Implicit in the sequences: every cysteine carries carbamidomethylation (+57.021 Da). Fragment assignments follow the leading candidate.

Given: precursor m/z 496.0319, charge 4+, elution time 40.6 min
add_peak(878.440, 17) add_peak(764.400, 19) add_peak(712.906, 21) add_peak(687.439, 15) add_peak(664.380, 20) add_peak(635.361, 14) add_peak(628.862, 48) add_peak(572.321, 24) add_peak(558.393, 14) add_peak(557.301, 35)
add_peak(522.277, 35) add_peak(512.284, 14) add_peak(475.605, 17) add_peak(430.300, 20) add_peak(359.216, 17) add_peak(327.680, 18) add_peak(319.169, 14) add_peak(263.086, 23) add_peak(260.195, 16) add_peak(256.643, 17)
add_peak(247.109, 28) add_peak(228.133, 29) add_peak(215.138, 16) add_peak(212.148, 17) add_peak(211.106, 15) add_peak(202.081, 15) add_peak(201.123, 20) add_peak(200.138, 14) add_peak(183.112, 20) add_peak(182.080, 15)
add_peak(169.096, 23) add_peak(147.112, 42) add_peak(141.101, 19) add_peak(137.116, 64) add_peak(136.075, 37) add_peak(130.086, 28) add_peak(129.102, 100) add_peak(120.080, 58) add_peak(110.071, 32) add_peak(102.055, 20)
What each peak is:
y1 +K	147.11
y2 +L	260.20
y4 +GL	430.30
y5 +K	558.39
y6 +E	687.44
y10++	572.32
y11++ +L	628.86
y12++ +A	664.38
y13++ +P	712.91
y13+++	475.61
b5	557.30
b6++ +P	327.68
y1-H2O	129.10
y1-NH3	130.09
b6-NH3++	319.17
imm(E)	102.06
Shortlist: {"IKNSNPALNDNLEKGLLK": "confident, 98%"}
PTMs: none
Molecular formula: C86H149N25O28
Calculated mass: 1980.1004 Da
Mass error: -1.0 ppm
Share of listed intensity explained: 44%
Bond coverage: 9 of 17
Protein: Chloride intracellular channel protein 1 (CLIC1, O00299)
Location: 118-135
Taxon: Homo sapiens
Observed mass: 1980.098 Da
Residues the ladder does not order: I1-N5, N9-L12, G15-L16

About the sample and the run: Sampled organism(s): Homo sapiens. Conditions of this sample: material: cell lysate; method: SILAC, Q Exactive; silac pair: MCF-10A vs MCF-7. Note that fragmentation was by HCD.